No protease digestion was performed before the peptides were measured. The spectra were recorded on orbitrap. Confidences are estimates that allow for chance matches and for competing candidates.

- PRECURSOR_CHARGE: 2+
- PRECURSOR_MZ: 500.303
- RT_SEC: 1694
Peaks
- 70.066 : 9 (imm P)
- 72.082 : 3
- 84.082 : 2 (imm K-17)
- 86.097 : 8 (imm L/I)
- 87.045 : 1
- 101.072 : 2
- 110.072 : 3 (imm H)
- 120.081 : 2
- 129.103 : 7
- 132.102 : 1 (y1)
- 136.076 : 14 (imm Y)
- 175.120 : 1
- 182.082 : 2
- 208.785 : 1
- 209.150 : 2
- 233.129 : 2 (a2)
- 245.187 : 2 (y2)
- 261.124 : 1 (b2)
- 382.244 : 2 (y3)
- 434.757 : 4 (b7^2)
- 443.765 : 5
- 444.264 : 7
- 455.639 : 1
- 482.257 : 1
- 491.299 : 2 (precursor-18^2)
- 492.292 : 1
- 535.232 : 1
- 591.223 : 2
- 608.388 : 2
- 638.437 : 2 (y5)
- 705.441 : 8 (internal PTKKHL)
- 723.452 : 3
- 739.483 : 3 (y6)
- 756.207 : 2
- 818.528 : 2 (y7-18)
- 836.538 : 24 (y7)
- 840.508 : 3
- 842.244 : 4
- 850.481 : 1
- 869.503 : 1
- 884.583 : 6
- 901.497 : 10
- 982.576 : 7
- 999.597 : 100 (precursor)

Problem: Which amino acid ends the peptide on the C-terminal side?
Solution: Leucine or isoleucine, written L/I.

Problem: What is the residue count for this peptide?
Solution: 8 amino acid residues.

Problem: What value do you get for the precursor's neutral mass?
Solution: With 1.00728 as the proton mass, (m/z − 1.00728) × 2 = 998.591 Da.

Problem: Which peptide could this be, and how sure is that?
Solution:
  YPTKKHLI (near certain)

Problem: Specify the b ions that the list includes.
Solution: b2 and b7.

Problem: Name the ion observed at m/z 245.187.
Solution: Ion y2 is the peak at m/z 245.187: the last 2 residues (LI), charge 1+.